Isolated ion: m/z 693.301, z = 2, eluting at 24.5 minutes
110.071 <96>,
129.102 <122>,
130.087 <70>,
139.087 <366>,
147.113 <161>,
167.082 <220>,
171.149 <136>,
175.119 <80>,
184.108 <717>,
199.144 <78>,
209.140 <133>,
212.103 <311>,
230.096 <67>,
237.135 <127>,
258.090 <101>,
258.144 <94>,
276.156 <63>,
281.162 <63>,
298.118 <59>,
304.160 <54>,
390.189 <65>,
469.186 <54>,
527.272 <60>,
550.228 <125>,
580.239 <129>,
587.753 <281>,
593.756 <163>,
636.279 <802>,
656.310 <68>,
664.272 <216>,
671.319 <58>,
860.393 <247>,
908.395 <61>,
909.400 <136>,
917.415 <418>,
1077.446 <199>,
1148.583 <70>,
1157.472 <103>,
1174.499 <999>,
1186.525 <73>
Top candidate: (+57.02)-GPPC(+57.02)GPVNC(+57.02)NEK (prob. 0.80); or something else (prob. 0.20)
Measured neutral mass: 1384.587 Da
Peak identities:
y(1)-18: 129.102
y(1)-17: 130.087
y(1): 147.113
a(2): 184.108
b(2): 212.103
int(PC(+57.02)-28): 230.096
int(PC(+57.02)): 258.090
y(2)-18: 258.144
y(2): 276.156
a(3): 281.162
b(4): 469.186
y(4): 550.228
y(10)^2: 587.753
y(11)^2: 636.279
y(5): 664.272
y(7): 860.393
y(8): 917.415
y(9): 1077.446
y(10)-17: 1157.472
y(10): 1174.499

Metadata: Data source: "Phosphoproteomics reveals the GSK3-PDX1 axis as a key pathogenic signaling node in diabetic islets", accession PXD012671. Species listed for the study: Homo sapiens and Mus musculus. The sample: material: pancreatic islets. The proteins underwent trypsin digestion. Instrument: Q Exactive, HCD.